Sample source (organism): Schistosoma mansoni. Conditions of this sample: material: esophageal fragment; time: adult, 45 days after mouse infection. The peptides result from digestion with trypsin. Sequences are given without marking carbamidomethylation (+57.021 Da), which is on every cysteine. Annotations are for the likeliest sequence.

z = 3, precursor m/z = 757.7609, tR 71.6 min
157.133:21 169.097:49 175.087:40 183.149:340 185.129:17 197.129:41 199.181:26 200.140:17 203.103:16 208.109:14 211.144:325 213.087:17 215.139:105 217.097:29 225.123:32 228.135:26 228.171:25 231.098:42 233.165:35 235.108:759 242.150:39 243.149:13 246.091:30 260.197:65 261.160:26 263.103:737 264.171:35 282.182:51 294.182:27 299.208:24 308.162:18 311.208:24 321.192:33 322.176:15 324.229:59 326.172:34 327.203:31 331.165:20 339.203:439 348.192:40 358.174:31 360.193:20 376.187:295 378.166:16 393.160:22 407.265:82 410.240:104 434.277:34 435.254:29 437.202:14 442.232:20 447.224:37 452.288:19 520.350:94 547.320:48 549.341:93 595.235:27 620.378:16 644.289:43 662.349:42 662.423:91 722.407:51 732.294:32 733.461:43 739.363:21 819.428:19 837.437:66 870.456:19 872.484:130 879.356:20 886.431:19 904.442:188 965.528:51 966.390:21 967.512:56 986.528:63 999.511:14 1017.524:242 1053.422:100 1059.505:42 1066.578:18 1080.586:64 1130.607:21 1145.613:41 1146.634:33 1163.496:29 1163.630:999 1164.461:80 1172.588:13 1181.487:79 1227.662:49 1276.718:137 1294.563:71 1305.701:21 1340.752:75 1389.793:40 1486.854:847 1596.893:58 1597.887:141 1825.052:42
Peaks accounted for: int. IA-CO = 157.133 | int. AP = 169.097 | int. PI-CO = 183.149 | int. IA = 185.129 | int. PI = 211.144 | int. FI-CO = 233.165 | a2 = 235.108 | int. IQ = 242.150 | y2 = 260.197 | int. FI = 261.160 | b2 = 263.103 | int. IAP = 282.182 | int. PII = 324.229 | int. PTK = 327.203 | int. PIQ = 339.203 | a3 = 348.192 | b3-H2O = 358.174 | b3 = 376.187 | y3 = 407.265 | int. APIQ = 410.240 | int. PTKD = 442.232 | b4 = 447.224 | int. IQPI = 452.288 | y4 = 520.350 | int. PIQPI = 549.341 | int. PTKDSD = 644.289 | int. PIQPII = 662.423 | y6 = 722.407 | y7-H2O = 819.428 | y7 = 837.437 | y8 = 965.528 | y9 = 1066.578 | y10-H2O = 1145.613 | y10 = 1163.630 | y11 = 1276.718 | y12 = 1389.793 | y13 = 1486.854 | y14-H2O = 1596.893 | y14-NH3 = 1597.887 | y16 = 1825.052
Candidates:
  DFIAPIQPIIPTKDSDIFIK (confident)
Chemical formula: C108H171N23O30 | Intensity explained: 72% | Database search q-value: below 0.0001 | Neutral mass: 2270.261 Da | Residues whose order the peaks leave open: D1-F2, P5-Q7, S15-D16, I19-K20
Further peaks fit a co-eluting peptide: MGDNFRPIQLLNPIDTLASR [z=3] - y5 = 547.320 | y6 = 662.349 | y8 = 872.484 | y9 = 986.528 | b9 = 1059.505 | b10 = 1172.588 | y12 = 1340.752